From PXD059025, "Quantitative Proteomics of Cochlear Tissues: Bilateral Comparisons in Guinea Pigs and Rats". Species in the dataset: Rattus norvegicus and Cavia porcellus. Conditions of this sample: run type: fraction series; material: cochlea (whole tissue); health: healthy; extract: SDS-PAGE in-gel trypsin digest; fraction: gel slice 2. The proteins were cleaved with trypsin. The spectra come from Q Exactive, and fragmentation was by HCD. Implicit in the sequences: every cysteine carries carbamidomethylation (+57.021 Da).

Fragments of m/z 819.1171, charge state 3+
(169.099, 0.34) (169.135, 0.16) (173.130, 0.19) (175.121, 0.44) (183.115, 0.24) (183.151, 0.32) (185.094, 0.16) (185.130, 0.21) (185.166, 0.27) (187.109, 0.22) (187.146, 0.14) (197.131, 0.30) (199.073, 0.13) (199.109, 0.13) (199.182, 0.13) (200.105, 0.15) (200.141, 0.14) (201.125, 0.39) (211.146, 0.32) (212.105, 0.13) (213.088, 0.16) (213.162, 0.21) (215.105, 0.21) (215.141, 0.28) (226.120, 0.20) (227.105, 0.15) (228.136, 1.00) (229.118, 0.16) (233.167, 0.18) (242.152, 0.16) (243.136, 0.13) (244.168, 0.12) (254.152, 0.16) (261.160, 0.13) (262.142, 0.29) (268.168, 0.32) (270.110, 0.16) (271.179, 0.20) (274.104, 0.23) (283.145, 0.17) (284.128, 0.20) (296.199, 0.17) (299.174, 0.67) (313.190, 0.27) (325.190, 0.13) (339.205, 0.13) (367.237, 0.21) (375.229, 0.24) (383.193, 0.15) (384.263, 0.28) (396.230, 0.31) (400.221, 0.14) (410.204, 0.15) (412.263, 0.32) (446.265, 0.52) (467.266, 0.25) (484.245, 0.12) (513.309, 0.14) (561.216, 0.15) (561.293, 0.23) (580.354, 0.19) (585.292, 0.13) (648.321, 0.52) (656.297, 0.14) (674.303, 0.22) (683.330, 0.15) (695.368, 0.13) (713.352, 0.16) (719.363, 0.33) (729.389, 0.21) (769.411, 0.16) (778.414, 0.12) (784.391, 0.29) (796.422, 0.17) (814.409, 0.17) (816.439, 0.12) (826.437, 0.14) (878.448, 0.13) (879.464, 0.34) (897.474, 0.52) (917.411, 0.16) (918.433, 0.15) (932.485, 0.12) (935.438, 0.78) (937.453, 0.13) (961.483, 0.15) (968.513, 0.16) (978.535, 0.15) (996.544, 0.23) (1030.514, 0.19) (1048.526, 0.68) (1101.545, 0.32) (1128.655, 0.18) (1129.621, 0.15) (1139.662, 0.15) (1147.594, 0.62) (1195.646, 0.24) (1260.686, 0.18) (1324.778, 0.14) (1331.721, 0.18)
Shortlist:
1) GVAALTTDPAVQAIVLDTASDALDK (very high, 99%)
Chemical formula: C106H179N27O39; Monoisotopic mass: 2454.2853 Da; Explained intensity: 49%
Explained peaks: 228.14 = b3, 935.44 = y9, 1048.53 = y10, 299.17 = b4, 1147.59 = y11, 897.47 = b10, 446.27 = y4, 648.32 = y6, 879.46 = b10-H2O, 719.36 = y7, 412.26 = b5, 268.17 = int. PAV, 396.23 = int. PAVQ, 262.14 = y2, 384.26 = a5, 313.19 = int. QAI, 467.27 = int. PAVQA, 1195.65 = b13, 375.23 = y3, 274.10 = int. ASD, 996.54 = b11, 561.29 = y5, 729.39 = b8, 284.13 = int. DPA, 271.18 = a4, 580.35 = int. PAVQAI, 1030.51 = y10-H2O, 1260.69 = y12, 1331.72 = y13, 242.15 = int. VAA, 978.54 = b11-H2O, 383.19 = int. DPAV, 513.31 = b6, 200.14 = a3, 826.44 = b9